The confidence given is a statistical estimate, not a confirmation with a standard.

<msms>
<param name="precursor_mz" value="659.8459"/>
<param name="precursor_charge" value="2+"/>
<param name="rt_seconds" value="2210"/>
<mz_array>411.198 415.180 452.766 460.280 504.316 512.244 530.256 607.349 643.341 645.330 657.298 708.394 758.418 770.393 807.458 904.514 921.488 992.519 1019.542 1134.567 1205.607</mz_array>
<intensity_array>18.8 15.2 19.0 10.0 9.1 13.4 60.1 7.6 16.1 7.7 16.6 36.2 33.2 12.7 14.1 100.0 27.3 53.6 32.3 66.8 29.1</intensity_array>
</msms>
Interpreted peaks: 460.280 y4, 607.349 y5 +F, 708.394 y6 +T, 807.458 y7 +V, 904.514 y8 +P, 452.766 y8^2+, 1019.542 y9 +D, 1134.567 y10 +D, 1205.607 y11 +A, 415.180 b4, 512.244 b5 +P
Putative peptide: LADDPVTFAELK
Conf.: good, 90%
Formula: C60H95N13O20 | Share of listed intensity explained: 57% | Bond coverage: 8 of 11 | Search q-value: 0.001 | Specificity: one end was not made by the enzyme

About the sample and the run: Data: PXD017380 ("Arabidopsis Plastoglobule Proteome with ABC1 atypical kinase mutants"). Species sampled: Arabidopsis thaliana. Sample conditions: strain: Col-0; time: 2.5 weeks growth; medium: soil, 16 hour photoperiod. Proteolytic enzyme: trypsin. Spectra were acquired on Q Exactive.